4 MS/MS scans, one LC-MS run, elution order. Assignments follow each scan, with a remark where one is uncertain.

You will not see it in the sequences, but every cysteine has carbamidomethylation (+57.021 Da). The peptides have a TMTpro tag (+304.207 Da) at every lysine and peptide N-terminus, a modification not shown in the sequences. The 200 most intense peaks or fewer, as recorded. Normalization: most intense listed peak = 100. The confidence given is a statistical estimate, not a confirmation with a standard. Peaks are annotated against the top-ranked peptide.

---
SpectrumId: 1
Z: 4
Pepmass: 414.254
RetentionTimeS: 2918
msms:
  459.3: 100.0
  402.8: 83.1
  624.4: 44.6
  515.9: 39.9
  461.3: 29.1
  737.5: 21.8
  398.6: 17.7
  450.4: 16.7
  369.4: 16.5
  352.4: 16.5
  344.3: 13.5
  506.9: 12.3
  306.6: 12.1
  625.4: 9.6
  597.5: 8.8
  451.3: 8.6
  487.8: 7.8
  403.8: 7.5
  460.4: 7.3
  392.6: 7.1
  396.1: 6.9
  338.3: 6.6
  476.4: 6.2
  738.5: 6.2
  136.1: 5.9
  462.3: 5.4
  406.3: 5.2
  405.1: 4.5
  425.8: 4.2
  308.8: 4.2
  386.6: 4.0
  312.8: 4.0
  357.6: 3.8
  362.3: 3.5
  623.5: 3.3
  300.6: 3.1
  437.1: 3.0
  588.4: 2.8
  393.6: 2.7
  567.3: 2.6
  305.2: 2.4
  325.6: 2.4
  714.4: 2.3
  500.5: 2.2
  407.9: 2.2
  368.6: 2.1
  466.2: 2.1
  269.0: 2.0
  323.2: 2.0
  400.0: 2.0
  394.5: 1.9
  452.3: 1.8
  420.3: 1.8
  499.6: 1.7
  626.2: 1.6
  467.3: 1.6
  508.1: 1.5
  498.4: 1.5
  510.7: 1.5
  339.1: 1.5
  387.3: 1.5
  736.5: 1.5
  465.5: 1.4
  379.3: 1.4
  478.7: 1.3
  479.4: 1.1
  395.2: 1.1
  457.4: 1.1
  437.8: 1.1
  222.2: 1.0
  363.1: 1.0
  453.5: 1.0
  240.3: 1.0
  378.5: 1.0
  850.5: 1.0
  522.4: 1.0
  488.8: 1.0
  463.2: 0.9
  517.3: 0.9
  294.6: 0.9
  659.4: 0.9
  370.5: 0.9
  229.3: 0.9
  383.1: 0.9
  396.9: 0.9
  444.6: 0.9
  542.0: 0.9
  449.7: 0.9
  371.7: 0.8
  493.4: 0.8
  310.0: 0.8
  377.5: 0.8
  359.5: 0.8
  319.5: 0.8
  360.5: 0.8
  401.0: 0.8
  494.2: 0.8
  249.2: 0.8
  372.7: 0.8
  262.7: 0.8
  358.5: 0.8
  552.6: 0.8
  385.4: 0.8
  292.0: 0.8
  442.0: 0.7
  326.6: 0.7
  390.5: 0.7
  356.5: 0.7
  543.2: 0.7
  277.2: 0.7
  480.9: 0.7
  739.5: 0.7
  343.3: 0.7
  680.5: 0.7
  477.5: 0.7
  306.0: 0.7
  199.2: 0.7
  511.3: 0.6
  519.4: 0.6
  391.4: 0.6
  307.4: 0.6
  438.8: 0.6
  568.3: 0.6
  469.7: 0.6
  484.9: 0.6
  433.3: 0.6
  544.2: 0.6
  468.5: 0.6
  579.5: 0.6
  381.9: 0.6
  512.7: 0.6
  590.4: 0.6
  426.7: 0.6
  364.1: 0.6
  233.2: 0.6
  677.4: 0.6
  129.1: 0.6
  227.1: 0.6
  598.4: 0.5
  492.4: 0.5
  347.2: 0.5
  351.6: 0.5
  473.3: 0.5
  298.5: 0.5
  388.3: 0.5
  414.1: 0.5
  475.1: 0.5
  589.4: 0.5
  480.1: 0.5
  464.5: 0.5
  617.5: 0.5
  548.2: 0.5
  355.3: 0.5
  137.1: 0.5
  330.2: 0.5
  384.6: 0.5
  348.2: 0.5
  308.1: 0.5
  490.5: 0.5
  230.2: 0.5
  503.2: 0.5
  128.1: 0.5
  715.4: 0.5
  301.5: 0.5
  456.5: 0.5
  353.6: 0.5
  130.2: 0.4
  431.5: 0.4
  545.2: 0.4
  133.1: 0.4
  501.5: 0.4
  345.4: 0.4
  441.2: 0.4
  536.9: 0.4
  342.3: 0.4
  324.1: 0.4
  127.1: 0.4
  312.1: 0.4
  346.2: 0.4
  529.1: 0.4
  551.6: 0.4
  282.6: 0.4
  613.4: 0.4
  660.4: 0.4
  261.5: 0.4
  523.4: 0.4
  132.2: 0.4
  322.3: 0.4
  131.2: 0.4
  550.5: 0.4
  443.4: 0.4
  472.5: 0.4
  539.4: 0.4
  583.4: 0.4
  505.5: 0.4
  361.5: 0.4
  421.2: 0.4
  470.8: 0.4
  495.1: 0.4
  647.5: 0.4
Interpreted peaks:
588.4: y4
402.8: y6^2 +ES
459.3: y7^2 +L
306.6: y7^3
737.5: b1 +K
369.4: b1^2
450.4: y7-H2O^2
136.1: Y immonium
589.4: y4 M+1
738.5: b1 M+1
Matches:
1. KLESHLYR | 0.75

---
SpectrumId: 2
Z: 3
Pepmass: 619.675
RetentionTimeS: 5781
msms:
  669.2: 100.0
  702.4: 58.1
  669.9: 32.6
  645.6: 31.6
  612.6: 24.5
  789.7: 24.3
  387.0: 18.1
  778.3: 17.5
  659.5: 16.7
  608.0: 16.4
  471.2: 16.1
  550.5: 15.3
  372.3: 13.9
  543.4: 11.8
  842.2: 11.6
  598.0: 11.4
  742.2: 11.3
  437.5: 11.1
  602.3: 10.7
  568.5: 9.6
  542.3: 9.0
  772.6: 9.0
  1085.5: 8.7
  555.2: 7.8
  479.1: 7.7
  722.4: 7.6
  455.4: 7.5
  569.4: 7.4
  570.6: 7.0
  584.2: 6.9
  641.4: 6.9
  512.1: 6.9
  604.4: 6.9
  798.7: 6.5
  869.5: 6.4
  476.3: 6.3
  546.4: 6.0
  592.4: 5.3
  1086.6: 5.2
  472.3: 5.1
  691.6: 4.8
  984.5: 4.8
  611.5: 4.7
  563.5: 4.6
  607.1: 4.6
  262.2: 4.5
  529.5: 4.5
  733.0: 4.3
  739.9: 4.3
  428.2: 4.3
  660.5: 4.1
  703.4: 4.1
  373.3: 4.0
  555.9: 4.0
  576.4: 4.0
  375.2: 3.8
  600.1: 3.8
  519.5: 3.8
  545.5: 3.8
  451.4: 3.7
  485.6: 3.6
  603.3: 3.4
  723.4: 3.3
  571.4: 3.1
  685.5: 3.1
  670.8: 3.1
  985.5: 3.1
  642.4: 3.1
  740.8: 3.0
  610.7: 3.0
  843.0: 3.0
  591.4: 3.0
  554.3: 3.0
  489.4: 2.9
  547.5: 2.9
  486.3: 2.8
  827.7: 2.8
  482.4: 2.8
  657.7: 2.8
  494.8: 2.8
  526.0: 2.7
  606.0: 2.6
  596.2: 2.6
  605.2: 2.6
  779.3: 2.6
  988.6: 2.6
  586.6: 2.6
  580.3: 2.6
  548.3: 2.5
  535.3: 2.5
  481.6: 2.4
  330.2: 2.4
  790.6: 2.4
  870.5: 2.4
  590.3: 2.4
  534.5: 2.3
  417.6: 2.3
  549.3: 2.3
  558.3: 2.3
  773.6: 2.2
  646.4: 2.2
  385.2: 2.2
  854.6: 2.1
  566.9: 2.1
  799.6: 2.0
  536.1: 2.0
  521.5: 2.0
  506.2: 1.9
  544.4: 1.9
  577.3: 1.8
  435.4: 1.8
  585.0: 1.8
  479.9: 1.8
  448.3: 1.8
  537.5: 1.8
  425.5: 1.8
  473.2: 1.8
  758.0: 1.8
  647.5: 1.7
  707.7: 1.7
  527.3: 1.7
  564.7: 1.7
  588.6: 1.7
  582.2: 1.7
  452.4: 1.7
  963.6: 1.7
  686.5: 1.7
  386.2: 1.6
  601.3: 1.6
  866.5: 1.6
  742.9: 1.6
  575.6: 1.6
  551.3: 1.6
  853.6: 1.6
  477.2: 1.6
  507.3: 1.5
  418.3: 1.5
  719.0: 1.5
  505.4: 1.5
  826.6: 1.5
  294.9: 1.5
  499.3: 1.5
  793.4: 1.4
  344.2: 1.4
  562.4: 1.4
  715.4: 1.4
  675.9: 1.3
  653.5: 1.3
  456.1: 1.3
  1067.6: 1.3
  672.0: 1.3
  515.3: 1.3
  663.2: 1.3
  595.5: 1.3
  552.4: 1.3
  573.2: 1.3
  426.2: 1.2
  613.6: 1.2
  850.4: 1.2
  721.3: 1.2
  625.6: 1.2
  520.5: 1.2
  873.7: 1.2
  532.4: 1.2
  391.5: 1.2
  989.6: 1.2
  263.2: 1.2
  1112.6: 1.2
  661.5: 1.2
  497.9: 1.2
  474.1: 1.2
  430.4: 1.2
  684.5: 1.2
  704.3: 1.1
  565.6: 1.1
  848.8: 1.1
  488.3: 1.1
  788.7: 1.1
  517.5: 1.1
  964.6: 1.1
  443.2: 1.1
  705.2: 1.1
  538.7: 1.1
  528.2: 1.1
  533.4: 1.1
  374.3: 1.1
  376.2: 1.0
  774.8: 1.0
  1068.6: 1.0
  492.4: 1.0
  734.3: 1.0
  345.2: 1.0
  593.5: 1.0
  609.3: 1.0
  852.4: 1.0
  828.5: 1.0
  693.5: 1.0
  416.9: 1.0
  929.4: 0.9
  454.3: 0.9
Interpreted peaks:
262.2: y2 +SR
375.2: y3 +L
476.3: y4 +T
722.4: y6 +DM
869.5: y7 +F
984.5: y8 +D
1085.5: y9 +T
543.4: y9^2
546.4: b2 +LQ
659.5: b3 +I
772.6: b4 +I
387.0: b4^2
437.5: b5^2 +T
988.6: b6 +D
568.5: b7^2 +F
742.2: b10^2 +DMT
842.2: b12^2 +LS
789.7: b11-H2O^2
376.2: y3 M+1
477.2: y4 M+1
547.5: b2 M+1
660.5: b3 M+1
723.4: y6 M+1
773.6: b4 M+1
870.5: y7 M+1
985.5: y8 M+1
989.6: b6 M+1
1086.6: y9 M+1
Matches:
1. LQIITDFDMTLSR | 0.90
Modified residues: only the fixed ones
Elemental formula: C76[13C]7H138N18[15N]2O25S
Share of listed intensity explained: 21%
Protein: Cytosolic 5'-nucleotidase 3A (NT5C3A, Q9H0P0)
Location: 83-95

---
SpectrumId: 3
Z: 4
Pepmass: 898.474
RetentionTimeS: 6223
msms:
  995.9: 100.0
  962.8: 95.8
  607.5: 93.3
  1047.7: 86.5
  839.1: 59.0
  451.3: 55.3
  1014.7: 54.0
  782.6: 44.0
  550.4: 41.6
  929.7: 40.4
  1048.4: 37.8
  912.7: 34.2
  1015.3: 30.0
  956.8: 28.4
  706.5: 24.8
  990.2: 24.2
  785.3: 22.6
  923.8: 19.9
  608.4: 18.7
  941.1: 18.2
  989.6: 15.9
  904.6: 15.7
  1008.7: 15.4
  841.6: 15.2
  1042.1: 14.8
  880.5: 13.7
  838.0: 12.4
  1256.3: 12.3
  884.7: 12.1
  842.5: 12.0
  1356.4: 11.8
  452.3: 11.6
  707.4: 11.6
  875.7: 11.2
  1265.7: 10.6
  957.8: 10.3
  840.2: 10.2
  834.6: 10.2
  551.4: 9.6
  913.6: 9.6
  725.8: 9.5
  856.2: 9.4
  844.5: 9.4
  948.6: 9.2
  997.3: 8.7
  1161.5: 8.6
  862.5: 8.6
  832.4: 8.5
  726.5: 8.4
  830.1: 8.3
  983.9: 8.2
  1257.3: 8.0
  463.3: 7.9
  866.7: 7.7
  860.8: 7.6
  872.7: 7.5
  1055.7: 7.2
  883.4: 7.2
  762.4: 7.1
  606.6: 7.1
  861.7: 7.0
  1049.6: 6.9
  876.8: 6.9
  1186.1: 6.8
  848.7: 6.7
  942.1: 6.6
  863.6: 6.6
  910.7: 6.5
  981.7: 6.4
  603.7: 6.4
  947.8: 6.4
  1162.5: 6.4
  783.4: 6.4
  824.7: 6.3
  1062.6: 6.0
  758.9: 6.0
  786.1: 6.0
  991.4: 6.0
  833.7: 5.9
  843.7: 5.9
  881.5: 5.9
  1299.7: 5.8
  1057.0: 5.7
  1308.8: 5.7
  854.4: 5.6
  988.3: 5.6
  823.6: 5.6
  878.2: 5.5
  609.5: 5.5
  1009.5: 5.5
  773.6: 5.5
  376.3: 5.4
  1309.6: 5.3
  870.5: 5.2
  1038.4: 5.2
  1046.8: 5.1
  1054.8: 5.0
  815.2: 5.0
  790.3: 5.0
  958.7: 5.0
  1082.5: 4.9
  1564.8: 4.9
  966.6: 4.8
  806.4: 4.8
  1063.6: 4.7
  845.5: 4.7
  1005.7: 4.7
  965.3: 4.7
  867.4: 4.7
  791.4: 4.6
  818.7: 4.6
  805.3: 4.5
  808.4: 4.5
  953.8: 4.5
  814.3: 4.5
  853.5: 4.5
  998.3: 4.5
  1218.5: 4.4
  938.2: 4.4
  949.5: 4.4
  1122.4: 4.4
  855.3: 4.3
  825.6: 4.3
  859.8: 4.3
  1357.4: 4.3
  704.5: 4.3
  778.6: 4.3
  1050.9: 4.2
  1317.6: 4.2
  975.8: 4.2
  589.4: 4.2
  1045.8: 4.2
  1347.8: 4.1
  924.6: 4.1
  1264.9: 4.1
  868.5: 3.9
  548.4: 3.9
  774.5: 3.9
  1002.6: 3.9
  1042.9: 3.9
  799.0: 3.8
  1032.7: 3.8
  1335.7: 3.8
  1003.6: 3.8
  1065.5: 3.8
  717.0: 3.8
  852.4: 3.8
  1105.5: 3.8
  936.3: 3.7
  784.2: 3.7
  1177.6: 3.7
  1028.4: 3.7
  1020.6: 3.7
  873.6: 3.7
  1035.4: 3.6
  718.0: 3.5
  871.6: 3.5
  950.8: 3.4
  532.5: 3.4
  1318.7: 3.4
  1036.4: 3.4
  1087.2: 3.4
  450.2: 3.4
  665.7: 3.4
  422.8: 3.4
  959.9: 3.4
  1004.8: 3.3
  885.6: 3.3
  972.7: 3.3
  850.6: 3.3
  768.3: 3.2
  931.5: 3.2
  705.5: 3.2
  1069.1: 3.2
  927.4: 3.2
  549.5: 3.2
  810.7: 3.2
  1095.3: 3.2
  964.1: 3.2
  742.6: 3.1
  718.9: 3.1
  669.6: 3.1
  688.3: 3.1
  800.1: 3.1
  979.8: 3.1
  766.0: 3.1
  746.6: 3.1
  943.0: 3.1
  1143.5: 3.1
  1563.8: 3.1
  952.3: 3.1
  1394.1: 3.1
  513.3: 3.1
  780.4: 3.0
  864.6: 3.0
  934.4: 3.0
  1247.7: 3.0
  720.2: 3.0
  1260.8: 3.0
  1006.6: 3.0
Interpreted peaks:
451.3: y1 +K
550.4: y2 +V
607.5: y3 +G
706.5: y4 +V
862.5: y6 +GV
856.2: y14^2
884.7: y15^2 +G
1014.7: y17^2 +LF
376.3: b1 +A
463.3: b2 +S
844.5: b6
931.5: b7 +S
1335.7: b10 +QFE
1563.8: b12 +DI
782.6: b12^2
839.1: b13^2 +L
912.7: b14^2 +F
941.1: b15^2 +G
875.7: y15-H2O^2
1256.3: b21-H2O^2
1356.4: b23-H2O^2
452.3: y1 M+1
551.4: y2 M+1
608.4: y3 M+1
707.4: y4 M+1
Matches:
1. ASPGNLSQFEDILFGNNDM[+15.9949]SASIGVVGVK | 0.90
Modified residues: oxidation on M19
Elemental formula: C145[13C]14H254N36[15N]4O51S
Share of listed intensity explained: 29%
Protein: DNA mismatch repair protein Msh2 (MSH2, P43246)
Location: 123-151

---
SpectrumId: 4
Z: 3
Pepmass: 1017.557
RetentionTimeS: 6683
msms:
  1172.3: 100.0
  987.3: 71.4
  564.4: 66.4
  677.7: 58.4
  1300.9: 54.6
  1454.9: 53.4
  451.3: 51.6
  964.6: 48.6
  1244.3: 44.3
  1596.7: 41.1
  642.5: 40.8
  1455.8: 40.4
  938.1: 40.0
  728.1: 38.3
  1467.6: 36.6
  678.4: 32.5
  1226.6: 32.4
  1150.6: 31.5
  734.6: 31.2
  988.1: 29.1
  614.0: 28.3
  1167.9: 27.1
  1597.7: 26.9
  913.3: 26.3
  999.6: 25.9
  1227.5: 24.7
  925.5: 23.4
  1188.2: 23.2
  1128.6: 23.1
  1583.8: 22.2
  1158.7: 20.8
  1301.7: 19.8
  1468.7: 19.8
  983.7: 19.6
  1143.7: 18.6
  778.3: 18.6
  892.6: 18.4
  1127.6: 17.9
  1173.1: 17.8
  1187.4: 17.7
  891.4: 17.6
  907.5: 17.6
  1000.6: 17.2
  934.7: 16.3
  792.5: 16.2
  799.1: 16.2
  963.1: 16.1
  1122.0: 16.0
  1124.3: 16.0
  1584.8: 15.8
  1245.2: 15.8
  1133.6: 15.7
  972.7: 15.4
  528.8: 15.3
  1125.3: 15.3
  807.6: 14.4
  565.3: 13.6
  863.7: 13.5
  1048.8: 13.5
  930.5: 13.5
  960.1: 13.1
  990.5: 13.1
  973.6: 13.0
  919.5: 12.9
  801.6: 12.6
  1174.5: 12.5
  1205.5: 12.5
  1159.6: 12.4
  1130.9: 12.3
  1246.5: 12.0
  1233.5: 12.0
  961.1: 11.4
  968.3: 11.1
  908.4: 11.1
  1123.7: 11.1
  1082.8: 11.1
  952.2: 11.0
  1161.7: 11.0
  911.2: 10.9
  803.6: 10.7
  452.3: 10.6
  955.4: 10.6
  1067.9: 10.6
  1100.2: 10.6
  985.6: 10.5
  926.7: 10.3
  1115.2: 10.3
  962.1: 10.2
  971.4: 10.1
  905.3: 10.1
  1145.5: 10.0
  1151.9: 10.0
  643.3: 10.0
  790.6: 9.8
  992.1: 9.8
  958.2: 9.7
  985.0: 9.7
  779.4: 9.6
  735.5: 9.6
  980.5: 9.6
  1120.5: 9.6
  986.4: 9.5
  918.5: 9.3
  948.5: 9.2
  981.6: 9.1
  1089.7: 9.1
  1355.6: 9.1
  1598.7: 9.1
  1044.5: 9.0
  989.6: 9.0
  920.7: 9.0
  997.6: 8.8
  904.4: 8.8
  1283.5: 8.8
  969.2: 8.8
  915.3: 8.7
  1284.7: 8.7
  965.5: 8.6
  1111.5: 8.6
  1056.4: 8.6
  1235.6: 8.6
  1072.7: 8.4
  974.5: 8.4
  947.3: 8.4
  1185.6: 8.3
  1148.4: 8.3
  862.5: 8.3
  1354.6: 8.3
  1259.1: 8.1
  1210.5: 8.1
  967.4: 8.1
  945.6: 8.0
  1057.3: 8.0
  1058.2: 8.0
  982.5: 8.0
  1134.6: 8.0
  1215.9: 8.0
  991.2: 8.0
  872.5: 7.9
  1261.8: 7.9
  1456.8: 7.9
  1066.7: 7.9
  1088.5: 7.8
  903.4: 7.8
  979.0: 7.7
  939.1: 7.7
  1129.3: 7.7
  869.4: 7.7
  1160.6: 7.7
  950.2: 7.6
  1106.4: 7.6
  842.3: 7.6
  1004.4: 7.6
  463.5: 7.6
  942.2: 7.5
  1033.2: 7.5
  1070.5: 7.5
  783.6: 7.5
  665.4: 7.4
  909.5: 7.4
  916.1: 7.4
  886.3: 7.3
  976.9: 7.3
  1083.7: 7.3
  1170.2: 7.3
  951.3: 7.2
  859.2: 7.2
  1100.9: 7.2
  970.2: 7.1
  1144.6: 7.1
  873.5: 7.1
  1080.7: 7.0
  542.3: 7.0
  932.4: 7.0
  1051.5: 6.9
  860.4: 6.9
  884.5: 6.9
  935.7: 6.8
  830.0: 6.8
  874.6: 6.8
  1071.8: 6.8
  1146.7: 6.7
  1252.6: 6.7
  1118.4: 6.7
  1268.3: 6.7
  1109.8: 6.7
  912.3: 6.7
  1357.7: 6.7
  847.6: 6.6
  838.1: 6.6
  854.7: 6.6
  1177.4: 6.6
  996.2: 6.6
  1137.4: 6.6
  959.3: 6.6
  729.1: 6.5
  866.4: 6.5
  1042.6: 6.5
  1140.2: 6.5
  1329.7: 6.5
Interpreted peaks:
451.3: y1 +K
564.4: y2 +I
790.6: y4 +LL
919.5: y5 +E
1082.8: y6 +Y
1454.9: y9 +PQF
728.1: y9^2
1583.8: y10 +E
884.5: y12^2 +AI
778.3: b5
925.5: b6 +F
1127.6: b8 +MA
1226.6: b9 +V
1283.5: b10 +G
642.5: b10^2
1354.6: b11 +A
677.7: b11^2
1467.6: b12 +I
734.6: b12^2
1596.7: b13 +E
799.1: b13^2
985.0: b16^2 +PQF
1244.3: b20^2
1300.9: b21^2 +I
452.3: y1 M+1
565.3: y2 M+1
779.4: b5 M+1
1083.7: y6 M+1
1227.5: b9 M+1
1284.7: b10 M+1
1455.8: y9 M+1
1468.7: b12 M+1
1584.8: y10 M+1
1597.7: b13 M+1
Matches:
1. TADGEFMAVGAIEPQFYELLIK | 0.99
Modified residues: only the fixed ones
Elemental formula: C129[13C]14H222N26[15N]4O40S
Share of listed intensity explained: 31%
Protein: Alpha-methylacyl-CoA racemase (AMACR, Q9UHK6)
Location: 225-246

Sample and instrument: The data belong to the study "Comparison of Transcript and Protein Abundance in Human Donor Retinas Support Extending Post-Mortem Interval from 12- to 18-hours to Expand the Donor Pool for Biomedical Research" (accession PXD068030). Origin (species): Homo sapiens. Conditions of this sample: material: retina (macular punch inferior to fovea); mixed in multiplex: post-mortem interval 12 h and 18 h, 7 donors; fraction: high pH fraction 30% acetonitrile. The proteins were cleaved with trypsin. How were the spectra acquired? On Orbitrap Eclipse, using CID. Fragment masses are of low resolution, good to about 0.5 m/z.